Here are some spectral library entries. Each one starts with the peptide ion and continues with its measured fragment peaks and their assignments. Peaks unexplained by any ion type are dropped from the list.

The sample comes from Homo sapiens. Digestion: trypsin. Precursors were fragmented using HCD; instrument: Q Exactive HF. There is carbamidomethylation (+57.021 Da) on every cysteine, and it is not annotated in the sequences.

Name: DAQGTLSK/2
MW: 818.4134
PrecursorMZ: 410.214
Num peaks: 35
101.071 226 immonium Q
101.108 17 immonium K
129.102 347 y1-H2O
130.086 141 y1-NH3
147.113 216 y1
158.092 20 internal QG-CO
159.076 999 a2
169.061 41 b2-H2O
173.128 23 internal LS-CO
186.087 117 internal QG
187.071 345 b2
187.145 24 internal TL-CO
197.128 35 internal TL-H2O
200.103 36 internal AQ
201.123 48 internal LS
215.138 47 internal TL
216.134 82 y2-H2O
234.145 419 y2
254.150 56 internal GTL-H2O
272.162 26 internal GTL
287.135 50 a3
297.120 18 b3-H2O
308.176 201 y6-H2O++
315.129 30 b3
317.182 29 y6++
344.188 22 y7-NH3++
347.228 100 y3
359.193 25 internal GTLS
448.278 45 y4
487.292 73 y5-H2O
505.298 480 y5
615.344 88 y6-H2O
616.330 363 y6-NH3
633.359 246 y6
704.394 80 y7
ID confidence: near certain

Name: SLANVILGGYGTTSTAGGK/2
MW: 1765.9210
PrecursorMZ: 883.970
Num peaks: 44
129.102 118 y1-H2O
136.076 108 immonium Y
147.112 83 y1
171.114 39 internal LG
173.128 207 a2
186.087 89 internal AN
186.123 80 y2-H2O
199.180 39 internal IL-CO
201.123 317 b2
204.135 46 y2
214.120 120 internal NV
227.175 39 internal IL
244.165 108 a3
261.155 106 y3
272.162 112 b3
285.154 129 internal ANV
299.170 50 internal LAN
327.202 39 internal NVI
332.193 96 y4
368.192 87 b4-H2O
369.179 36 b4-NH3
386.202 261 b4
398.238 100 internal LANV
433.240 92 y5
467.263 208 b5-H2O
468.248 248 b5-NH3
485.273 462 b5
520.271 129 y6
580.342 83 b6-H2O
581.330 137 b6-NH3
598.355 163 b6
621.319 125 y7
694.409 45 b7-NH3
711.440 55 b7
722.368 56 y8
779.390 224 y9
942.449 94 y10
999.470 317 y11
1038.491 69 y12-H2O
1056.495 999 y12
1151.557 43 y13-H2O
1169.579 730 y13
1264.651 60 y14-H2O
1282.660 439 y14
ID confidence: near certain